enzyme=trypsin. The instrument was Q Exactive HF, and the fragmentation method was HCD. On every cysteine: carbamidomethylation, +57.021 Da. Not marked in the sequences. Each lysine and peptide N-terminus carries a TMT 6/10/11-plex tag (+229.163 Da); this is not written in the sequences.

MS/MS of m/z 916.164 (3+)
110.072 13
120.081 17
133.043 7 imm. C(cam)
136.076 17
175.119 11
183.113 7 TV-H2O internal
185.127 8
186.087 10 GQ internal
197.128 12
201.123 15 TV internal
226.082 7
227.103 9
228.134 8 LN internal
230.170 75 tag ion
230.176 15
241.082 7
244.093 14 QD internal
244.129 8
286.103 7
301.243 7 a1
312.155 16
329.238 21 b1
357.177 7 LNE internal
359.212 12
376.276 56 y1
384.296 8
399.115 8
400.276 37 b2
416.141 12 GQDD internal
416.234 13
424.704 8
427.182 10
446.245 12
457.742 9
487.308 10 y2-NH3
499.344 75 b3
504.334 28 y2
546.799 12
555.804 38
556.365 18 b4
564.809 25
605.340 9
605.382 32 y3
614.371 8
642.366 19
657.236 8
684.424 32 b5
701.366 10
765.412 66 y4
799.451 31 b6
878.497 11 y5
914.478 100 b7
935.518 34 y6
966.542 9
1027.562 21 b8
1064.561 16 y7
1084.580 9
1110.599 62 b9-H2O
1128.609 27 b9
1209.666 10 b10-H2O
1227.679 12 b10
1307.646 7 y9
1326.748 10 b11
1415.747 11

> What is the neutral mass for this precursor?
2745.470 Da, calculated as (m/z − 1.00728) × 3.

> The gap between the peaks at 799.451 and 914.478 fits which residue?
Peak-to-peak difference 115.027; matches aspartate (D), residue mass 115.027.

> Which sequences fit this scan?
VAVGQDDLTVVLNEEGICTQK
Confidence: 99%

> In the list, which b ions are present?
b1, b2, b3, b4, b5, b6, b7, b8, b9, b10 and b11.

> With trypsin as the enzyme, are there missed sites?
It has none.

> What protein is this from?
Vam6/Vps39-like protein (VPS39, Q96JC1), residues 218 to 238.